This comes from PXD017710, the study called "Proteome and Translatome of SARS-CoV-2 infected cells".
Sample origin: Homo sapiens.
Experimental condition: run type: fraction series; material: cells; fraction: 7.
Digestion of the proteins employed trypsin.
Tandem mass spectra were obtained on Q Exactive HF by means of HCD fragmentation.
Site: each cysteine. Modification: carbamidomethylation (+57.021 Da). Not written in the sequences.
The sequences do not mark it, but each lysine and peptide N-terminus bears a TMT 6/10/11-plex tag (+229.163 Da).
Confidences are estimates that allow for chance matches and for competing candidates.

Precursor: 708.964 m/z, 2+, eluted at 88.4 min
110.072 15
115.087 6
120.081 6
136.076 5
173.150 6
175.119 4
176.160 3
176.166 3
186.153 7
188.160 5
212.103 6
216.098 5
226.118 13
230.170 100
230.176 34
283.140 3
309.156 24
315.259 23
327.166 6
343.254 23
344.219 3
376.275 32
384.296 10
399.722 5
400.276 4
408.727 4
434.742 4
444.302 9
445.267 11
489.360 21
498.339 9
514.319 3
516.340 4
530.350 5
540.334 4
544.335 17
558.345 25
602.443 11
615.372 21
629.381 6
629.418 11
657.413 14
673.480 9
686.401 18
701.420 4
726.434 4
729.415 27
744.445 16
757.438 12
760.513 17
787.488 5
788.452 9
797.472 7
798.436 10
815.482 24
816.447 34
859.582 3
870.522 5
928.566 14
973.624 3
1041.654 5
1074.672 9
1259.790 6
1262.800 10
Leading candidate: ITNVSAIIK, confident, 99%
Mods: only the fixed ones
Calculated mass: 1415.9117 Da
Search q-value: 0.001
Source protein: Phosphatidylinositol 4-kinase alpha (PI4KA, P42356)
Taxon: Homo sapiens
Order taken from the database: none
Matched peaks: cleaved tag = 230.17; a1 = 315.26; b1 = 343.25; y1 = 376.28; b2 = 444.30; y2 = 489.36; a3 = 530.35; b3-H2O = 540.33; b3 = 558.35; y3 = 602.44; a4 = 629.42; b4 = 657.41; y4 = 673.48; b5-H2O = 726.43; b5 = 744.45; y5 = 760.51; a6 = 787.49; b6-H2O = 797.47; b6 = 815.48; y6 = 859.58; b7 = 928.57; y7 = 973.62; b8 = 1041.65; y8 = 1074.67